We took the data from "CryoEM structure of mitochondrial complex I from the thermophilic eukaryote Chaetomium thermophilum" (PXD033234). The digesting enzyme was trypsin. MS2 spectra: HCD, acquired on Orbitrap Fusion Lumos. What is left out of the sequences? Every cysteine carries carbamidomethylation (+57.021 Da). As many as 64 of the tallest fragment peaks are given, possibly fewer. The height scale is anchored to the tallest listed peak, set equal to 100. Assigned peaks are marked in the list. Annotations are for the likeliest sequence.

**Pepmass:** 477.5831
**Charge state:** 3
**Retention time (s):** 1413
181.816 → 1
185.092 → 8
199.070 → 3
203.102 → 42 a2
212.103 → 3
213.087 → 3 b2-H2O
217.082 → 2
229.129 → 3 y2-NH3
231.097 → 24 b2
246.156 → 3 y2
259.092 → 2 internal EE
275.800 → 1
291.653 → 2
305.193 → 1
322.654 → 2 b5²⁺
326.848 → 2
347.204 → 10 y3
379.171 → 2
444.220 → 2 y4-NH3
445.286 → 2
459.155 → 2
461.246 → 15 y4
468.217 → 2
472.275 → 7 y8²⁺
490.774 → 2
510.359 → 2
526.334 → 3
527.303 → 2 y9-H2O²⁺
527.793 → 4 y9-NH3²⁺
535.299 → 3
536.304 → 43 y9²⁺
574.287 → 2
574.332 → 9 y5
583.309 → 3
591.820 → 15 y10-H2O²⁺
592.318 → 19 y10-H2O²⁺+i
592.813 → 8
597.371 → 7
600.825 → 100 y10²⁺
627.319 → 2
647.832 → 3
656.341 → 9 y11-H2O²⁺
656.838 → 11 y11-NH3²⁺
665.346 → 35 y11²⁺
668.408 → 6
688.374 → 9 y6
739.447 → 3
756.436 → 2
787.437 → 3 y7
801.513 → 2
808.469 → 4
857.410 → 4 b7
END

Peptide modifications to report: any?
Modifications to report: none.

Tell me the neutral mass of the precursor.
1429.727 Da = 3 × (m/z − 1.00728).

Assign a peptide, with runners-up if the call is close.
1. TEEQRVNLNTAR 99%

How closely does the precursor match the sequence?
The deviation from the calculated m/z of 477.5831 is +0.1 ppm.

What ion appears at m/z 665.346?
The peak at m/z 665.346 is assigned to y11²⁺, which represents the last 11 residues (EEQRVNLNTAR), charge 2+.

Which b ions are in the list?
b2, b5 and b7.